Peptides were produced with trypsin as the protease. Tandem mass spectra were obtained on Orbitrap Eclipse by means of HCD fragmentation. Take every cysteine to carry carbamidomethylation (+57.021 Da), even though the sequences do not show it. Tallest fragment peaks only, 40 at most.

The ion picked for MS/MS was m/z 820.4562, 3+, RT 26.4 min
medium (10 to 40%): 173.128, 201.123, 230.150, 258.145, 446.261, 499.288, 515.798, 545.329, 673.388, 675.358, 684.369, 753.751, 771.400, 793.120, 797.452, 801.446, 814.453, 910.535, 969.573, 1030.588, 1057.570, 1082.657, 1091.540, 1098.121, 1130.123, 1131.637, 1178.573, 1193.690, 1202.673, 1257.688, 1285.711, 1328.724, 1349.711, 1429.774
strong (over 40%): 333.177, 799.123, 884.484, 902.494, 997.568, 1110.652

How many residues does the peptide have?
22 residues long.

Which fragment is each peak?
y3 333.177 | y4 446.261 | y5 545.329 | y6 673.388 | y7 801.446 | y8 902.494 | y9 1030.588 | y9++ 515.798 | y10 1131.637 | y11 1202.673 | y12 1349.711 | y12++ 675.358 | y20++ 1130.123 | y20+++ 753.751 | b2 201.123 | b7 771.400 | b8 884.484 | b9 997.568 | b9++ 499.288 | b10 1110.652 | b11 1257.688 | b12 1328.724 | b13 1429.774 | y2-H2O 258.145 | y12-CH4SO 1285.711 | y20-CH4SO++ 1098.121 | b11-CH4SO 1193.690 | a2 173.128 | a9 969.573 | a10 1082.657 | p-CH4SO+++ 799.123 | p-H2O+++ 814.453 | int(TK) 230.150 | int(PSRTEI) 684.369

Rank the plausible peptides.
VTPSRTEIIIM(+15.99)ATKTQQVLGEK - 99%